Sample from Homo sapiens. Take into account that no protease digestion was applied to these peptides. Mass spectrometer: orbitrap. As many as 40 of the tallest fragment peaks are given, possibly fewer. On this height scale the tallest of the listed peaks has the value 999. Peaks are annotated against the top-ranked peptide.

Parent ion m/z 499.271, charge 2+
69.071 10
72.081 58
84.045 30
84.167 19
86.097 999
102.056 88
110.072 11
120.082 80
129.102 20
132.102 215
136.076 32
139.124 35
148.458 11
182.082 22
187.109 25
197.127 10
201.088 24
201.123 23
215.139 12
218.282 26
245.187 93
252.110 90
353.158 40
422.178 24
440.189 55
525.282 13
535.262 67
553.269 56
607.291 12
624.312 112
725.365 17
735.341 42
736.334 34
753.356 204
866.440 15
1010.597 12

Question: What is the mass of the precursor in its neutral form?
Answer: 996.527 Da = 2 × (m/z − 1.00728).

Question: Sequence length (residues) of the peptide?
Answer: Peptide length = 9 residues.

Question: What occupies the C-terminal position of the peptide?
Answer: Leucine or isoleucine (L/I)

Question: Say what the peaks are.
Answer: 86.097 imm L/I, 132.102 y1, 753.356 b7, 624.312 b6, 245.187 y2, 252.110 b2, 102.056 imm E, 535.262 b5-H2O, 553.269 b5, 440.189 b4, 735.341 b7-H2O, 353.158 b3, 736.334 b7-NH3, 84.045 imm E-H2O, 422.178 b4-H2O, 201.088 internal-AE, 201.123 internal-SI, 725.365 a7, 866.440 b8, 525.282 a5, 607.291 b6-NH3, 110.072 imm H

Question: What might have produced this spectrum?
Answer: NHTSIAELI (99%)

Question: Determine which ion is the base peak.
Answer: It is imm L/I at m/z 86.097: the immonium ion of leucine or isoleucine.

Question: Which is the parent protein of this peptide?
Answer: Vacuolar protein sorting-associated protein 33A (VPS33A, Q96AX1), residues 353 to 361.

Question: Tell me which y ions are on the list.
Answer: y1 and y2.